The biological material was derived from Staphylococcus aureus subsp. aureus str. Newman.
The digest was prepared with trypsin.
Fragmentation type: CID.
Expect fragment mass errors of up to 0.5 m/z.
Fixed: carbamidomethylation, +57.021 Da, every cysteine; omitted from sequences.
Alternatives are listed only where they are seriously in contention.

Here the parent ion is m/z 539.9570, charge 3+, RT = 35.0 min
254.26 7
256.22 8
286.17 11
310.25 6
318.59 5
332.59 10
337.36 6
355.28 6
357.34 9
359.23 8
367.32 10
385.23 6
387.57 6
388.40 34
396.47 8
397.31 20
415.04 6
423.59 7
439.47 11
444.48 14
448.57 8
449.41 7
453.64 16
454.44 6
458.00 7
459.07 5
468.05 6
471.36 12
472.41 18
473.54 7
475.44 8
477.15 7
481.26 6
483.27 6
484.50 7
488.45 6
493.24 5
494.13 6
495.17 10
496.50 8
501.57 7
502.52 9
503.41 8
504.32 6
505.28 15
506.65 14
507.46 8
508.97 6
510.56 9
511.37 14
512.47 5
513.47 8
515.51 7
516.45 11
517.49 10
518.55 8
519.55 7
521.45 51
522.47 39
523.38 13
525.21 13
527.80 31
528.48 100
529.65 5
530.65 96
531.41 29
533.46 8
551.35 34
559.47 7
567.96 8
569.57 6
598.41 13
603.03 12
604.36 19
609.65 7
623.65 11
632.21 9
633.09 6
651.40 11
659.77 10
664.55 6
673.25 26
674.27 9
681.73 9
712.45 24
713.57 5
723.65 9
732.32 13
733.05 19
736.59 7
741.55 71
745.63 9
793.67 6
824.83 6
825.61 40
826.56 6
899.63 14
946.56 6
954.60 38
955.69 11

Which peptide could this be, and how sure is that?
K[Label:13C(6)15N(2)]YNHIELNNEVTK[Label:13C(6)15N(2)] [0.99]

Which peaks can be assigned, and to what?
y2 256.22 | y3 355.28 | b6-H2O 2+ 388.40 | b6 2+ or b3-NH3 397.31 | y4 484.50 | b4 551.35 | b9 2+ 567.96 | y5 598.41 | y10 2+ 603.03 | b5 664.55 | y6 712.45 | y6 iso1 713.57 | y12 2+ 741.55 | y7 825.61 | y7 iso1 826.56 | y8 954.60 | y8 iso1 955.69

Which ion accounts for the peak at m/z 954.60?
At m/z 954.60: y8, corresponding to the last 8 residues (ELNNEVTK), charge 1+.

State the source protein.
Ribonucleoside-diphosphate reductase (nrdE, A0A0H3KF30), residues 25 to 37.

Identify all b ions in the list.
b4, b5 and b9.